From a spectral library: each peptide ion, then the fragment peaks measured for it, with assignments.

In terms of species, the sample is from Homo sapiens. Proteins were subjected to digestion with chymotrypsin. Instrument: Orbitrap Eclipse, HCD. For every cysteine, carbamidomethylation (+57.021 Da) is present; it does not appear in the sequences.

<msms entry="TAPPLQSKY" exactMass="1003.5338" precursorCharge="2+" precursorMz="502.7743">
<mz_array>145.097 416.732 129.102 470.334 832.456 173.091 226.154 704.445 735.404 182.081 136.075 651.382 235.118 815.478 368.206 408.241 746.404 436.254 299.061 339.240 120.080 523.288 165.054 181.567 233.164 573.347 555.339 690.849 589.381 607.390 132.101 216.134 669.395 554.328 207.123 638.353 373.282 245.185 301.149 407.749</mz_array>
<intensity_array>100 97 69 68 55 54 48 46 34 29 27 26 24 21 19 18 17 16 15 15 14 14 13 13 13 12 12 11 10 10 10 10 10 9 9 9 9 9 9 8</intensity_array>
<assignment>"a2" "y7(2+)" "" "" "y7" "b2" "" "" "y6" "y1" "Imm-Y" "PPLQSK internal" "" "" "y6(2+)" "" "" "PPLQ internal" "" "" "" "PPLQS internal" "" "" "" "" "" "" "" "" "" "SK internal" "" "PLQSK internal" "" "y5" "" "" "" ""</assignment>
</msms>
Confidence in the match: 99%

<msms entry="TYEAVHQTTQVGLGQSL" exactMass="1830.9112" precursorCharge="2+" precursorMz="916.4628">
<mz_array>1159.538 1315.628 229.154 1132.525 699.332 1258.606 186.087 829.387 701.327 237.123 1104.528 1141.525 171.113 329.183 930.435 1031.484 1013.473 386.204 1428.702 265.119 219.134 1603.702 369.177 1401.651 465.198 273.120 1048.503 181.565 256.092 1485.728 596.281 356.193 1602.703 387.189 1131.546 695.350 245.160 143.118 574.322 1230.615</mz_array>
<intensity_array>100 97 95 92 88 78 70 68 57 54 53 49 41 40 39 39 35 34 33 33 32 32 32 31 30 30 28 28 25 24 23 23 21 21 21 20 19 19 18 18</intensity_array>
<assignment>"b10" "b12" "" "" "" "b11" "GQ internal" "b7" "b6" "a2" "" "b10-18" "AV internal" "y3-18" "b8" "b9" "b9-18" "y4-18" "b13" "b2" "y2" "" "" "" "b4" "GQS internal" "" "" "" "b14" "" "GLGQ internal" "" "y4-17" "a10" "" "" "AV-28 internal" "y6" "a11"</assignment>
</msms>
Confidence in the match: 99%